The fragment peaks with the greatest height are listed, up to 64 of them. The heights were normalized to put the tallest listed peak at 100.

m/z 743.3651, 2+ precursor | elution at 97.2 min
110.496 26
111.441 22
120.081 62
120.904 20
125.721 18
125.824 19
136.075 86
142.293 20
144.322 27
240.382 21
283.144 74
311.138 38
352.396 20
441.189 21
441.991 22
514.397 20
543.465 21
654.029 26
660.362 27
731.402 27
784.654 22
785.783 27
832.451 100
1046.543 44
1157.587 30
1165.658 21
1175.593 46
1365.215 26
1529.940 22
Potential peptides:
1. YFEDVTAAVSEVR | 90%
Cleavages seen: 5 of 12
Precursor neutral mass: 1484.716 Da
Order taken from the database: Y1-F2, D4-V5, A8-R13
Fragment matches: 120.081 -> imm(F); 136.075 -> imm(Y); 283.144 -> a2; 311.138 -> b2; 660.362 -> y6; 731.402 -> y7; 832.451 -> y8; 1046.543 -> y10; 1157.587 -> y11-H2O; 1175.593 -> y11

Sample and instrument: The biological material was derived from Sparus aurata. Conditions of this sample: material: skin mucus; treatment: hypoxia. Digestion: trypsin. Run on Q Exactive.